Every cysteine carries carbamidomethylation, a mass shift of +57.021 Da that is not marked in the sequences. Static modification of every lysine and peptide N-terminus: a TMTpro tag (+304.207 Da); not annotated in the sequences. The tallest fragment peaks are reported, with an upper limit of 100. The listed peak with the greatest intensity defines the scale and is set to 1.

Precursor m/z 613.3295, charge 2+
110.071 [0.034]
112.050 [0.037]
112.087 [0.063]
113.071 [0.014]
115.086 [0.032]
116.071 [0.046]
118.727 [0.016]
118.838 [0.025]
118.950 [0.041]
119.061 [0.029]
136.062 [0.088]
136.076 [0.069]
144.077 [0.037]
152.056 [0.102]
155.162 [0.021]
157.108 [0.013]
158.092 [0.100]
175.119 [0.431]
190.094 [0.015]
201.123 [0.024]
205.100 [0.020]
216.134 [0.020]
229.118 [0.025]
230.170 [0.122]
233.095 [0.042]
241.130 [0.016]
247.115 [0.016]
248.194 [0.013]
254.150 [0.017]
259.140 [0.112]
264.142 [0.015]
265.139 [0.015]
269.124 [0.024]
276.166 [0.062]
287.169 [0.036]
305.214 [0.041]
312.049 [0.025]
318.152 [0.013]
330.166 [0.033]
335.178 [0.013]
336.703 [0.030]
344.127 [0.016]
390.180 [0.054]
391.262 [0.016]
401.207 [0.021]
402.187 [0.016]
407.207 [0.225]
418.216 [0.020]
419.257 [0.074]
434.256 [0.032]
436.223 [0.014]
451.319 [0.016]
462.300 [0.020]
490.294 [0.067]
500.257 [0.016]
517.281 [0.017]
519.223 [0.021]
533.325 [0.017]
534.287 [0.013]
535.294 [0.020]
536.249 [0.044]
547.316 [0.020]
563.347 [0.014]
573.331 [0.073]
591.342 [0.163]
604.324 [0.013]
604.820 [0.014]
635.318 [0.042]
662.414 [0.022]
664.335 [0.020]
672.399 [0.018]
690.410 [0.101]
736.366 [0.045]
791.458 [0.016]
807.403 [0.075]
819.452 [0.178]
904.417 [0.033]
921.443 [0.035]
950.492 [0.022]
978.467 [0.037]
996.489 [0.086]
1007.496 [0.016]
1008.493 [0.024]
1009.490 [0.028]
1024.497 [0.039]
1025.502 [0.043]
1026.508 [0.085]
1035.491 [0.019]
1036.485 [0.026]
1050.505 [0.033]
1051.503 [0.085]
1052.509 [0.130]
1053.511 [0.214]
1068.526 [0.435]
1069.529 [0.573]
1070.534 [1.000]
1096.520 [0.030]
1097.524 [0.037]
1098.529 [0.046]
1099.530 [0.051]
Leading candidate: NATVEMTR
Estimated probability: 0.99
Molecular formula: C44[13C]7H89N13[15N]2O17S | Theoretical neutral mass: 1224.6457 Da | Precursor error: -1.0 ppm | Explained intensity: 33% | Bonds covered: 7 of 7 | Source protein: Mothers against decapentaplegic homolog 2 (SMAD2, Q15796) | Protein positions: 322-329 | Protein's organism: Homo sapiens | Precursor neutral mass: 1224.644 Da | Residues the ladder does not order: none
Fragment ions:
* 112.087 = Imm-R-NH3
* 157.108 = y1-H2O+
* 158.092 = y1-NH3+
* 175.119 = y1+
* 259.140 = y2-NH3+
* 276.166 = y2+
* 305.214 = whole tag
* 330.166 = internal-TVE
* 390.180 = y3-NH3+
* 391.262 = a1+
* 407.207 = y3+
* 419.257 = b1+
* 462.300 = a2+
* 490.294 = b2+
* 519.223 = y4-NH3+
* 536.249 = y4+
* 563.347 = a3+
* 573.331 = b3-H2O+
* 591.342 = b3+
* 604.324 = precursor-H2O++
* 604.820 = precursor-NH3++
* 635.318 = y5+
* 662.414 = a4+
* 672.399 = b4-H2O+
* 690.410 = b4+
* 736.366 = y6+
* 791.458 = a5+
* 807.403 = y7+
* 819.452 = b5+
* 950.492 = b6+

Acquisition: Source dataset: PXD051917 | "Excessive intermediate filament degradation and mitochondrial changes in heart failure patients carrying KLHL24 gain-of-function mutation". The material is from Homo sapiens. Digested with trypsin. Instrument: Orbitrap Exploris 480; fragmentation: HCD.